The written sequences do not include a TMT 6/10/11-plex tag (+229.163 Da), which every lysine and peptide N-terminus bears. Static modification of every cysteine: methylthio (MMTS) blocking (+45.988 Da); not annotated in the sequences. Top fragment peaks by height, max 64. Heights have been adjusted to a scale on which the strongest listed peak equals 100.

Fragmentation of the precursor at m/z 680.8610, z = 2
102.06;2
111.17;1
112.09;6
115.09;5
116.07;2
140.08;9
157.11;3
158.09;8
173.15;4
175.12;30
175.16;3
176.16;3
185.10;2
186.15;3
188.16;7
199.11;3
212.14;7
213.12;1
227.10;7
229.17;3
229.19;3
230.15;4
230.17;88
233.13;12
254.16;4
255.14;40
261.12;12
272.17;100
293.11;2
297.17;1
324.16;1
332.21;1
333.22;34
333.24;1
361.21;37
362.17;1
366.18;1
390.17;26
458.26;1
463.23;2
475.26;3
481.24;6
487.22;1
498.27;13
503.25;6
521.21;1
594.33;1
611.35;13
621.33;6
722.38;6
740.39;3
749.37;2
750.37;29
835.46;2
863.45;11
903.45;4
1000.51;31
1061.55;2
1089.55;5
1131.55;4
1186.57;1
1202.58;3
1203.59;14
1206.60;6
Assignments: y1+ +R 175.12, y2+ +P 272.17, y4+ +PE 498.27, y5+ +I 611.35, y6+ +E 740.39, y7+ +Y 903.45, y8+ +P 1000.51, b1+ +M 361.21, b2+ +P 458.26, b3+ +Y 621.33, b4+ +E 750.37, b5+ +I 863.45, b7+ +PE 1089.55, y1-H2O+ 157.11, y1-NH3+ 158.09, y2-H2O+ 254.16, y2-NH3+ 255.14, y4-NH3+ 481.24, y5-NH3+ 594.33, y6-H2O+ 722.38, a1+ 333.22, a5+ 835.46, a7+ 1061.55, internal PE-CO 199.11, internal PE 227.10, internal PY-CO 233.13, internal PY 261.12, internal YE 293.11, internal PEP 324.16, internal PYE 390.17, internal PYEI 503.25, imm. E 102.06, imm. R-NH3 112.09, intact tag 230.17
Assignment: MPYEIPEPR 0.99
Error: +1.1 ppm
Matched intensity: 85%
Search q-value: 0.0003
From protein: Titin (O97754)
Protein's organism: Oryctolagus cuniculus
Measured neutral mass: 1359.707 Da
Residues whose order the peaks leave open: P6-E7

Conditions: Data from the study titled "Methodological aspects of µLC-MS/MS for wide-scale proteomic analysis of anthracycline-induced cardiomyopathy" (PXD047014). Species of origin: Oryctolagus cuniculus. Recorded for this sample: strain: New Zealand White; material: left ventricular myocardium; tmt channels: daunorubicin-treated and saline control, 3 animals each. Digestion was done with trypsin. Fragment spectra were generated by HCD and measured on Q Exactive.